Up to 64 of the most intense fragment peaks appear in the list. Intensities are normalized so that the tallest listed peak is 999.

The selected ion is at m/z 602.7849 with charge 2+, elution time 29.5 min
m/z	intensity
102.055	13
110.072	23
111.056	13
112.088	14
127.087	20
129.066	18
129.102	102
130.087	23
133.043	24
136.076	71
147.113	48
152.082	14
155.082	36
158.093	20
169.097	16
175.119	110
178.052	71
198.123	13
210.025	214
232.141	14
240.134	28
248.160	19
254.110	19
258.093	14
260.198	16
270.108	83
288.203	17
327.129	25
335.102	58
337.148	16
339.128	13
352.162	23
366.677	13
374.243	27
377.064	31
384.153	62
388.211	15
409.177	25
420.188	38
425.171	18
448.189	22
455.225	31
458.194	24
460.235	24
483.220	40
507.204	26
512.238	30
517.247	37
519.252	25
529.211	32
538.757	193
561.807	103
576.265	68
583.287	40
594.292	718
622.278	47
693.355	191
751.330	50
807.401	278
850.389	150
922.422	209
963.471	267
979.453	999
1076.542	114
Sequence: AGPGDNVGM(+31.99)NIK (fairly confident)
Modifications: dioxidation on M9
Elemental formula: C48H81N15O19S
Monoisotopic mass: 1203.5554 Da
Precursor error: -0.1 ppm
Explained intensity: 62%
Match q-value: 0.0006
Precursor neutral mass: 1203.555 Da
Assignments: b2-H2O 111.06, int(GP-CO) 127.09, b2 129.07, y1-H2O 129.10, y1-NH3 130.09, y1 147.11, int(GP) 155.08, a3 198.12, y2 260.20, int(PGD) 270.11, int(GPGD) 327.13, int(GM(+31.99)N) 335.10, y3 374.24, int(PGDN) 384.15, int(GM(+31.99)NI) 448.19, int(PGDNV) 483.22, y10^2 538.76, y5 594.29, y6 693.36, y7 807.40, y8 922.42, y9 979.45

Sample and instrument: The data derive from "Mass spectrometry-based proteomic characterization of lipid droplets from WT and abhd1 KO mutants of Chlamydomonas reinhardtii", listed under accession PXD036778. Material from Chlamydomonas reinhardtii was analysed. Experimental condition: material: isolated lipid droplets; treatment: nitrogen starvation; genotype: abhd1-1 knockout. The protein sample was treated with trypsin for digestion. Instrument used: Q Exactive HF.